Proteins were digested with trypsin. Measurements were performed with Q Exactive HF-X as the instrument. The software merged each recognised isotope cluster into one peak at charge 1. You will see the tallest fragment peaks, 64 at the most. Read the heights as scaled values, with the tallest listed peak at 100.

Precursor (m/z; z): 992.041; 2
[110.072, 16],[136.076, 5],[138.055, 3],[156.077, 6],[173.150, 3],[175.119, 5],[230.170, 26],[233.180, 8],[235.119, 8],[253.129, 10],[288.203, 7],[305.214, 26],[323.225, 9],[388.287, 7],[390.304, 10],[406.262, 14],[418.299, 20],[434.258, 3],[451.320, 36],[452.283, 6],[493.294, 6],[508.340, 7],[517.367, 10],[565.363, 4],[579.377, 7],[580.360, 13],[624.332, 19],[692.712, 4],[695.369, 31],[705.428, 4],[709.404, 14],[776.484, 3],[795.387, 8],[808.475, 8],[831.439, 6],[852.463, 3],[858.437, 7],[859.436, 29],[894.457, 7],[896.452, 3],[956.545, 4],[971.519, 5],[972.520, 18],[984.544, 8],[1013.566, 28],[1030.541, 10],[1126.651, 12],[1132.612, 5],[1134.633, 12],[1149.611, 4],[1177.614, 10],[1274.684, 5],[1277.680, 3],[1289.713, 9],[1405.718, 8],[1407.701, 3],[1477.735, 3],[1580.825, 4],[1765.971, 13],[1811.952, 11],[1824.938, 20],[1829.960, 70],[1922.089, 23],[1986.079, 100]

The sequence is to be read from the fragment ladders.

Since the precursor at m/z 992.041 has charge 2+, its neutral mass is 1982.067 Da.

y fragments, read from the C-terminus, starting with one water and one proton (19.018):
y1 451.320: +432.302 = K(+304.21)
y2 580.360: +129.040 = E
y3 709.404: +129.044 = E
y4 808.475: +99.071 = V
Interval from the last y ion to the full peptide (MH+): 1174.60 = a stretch that the mass alone does not identify

b series, read from the N-terminus, beginning at a proton (1.007):
b1 406.262: +405.255 = T with the terminal +304.21
b2 493.294: +87.032 = S
b3 624.332: +131.038 = M
b4 695.369: +71.037 = A
b5 858.437: +163.068 = Y
b6 971.519: +113.082 = L/I
b 1274.684: +303.165 = maybe F + R; order not shown
Last b ion to whole peptide (MH+, less water): 690.38 = a stretch that the mass alone does not identify

Joining the ladders at b 971.519 and y 808.475: 204.09 = maybe F + G; order not shown

The steps fix [+304.2071]-TSMAYL(204.09 Da)VEEK[+304.2071], where a mass stands for residues that they leave open. Any L could be I.

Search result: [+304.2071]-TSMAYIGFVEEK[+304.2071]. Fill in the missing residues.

204.09 = GF (calculated 204.090)
Its calculated mass is 1982.068 Da, and the precursor gives 1982.067.

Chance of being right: 0.99
Annotation: [(451.320, "y(1)"), (695.369, "b(4)"), (305.214, "tag ion"), (624.332, "b(3)"), (709.404, "y(3)"), (406.262, "b(1)"), (580.360, "y(2)"), (808.475, "y(4)"), (858.437, "b(5)"), (493.294, "b(2)"), (1274.684, "b(9)"), (971.519, "b(6)"), (136.076, "imm Y")]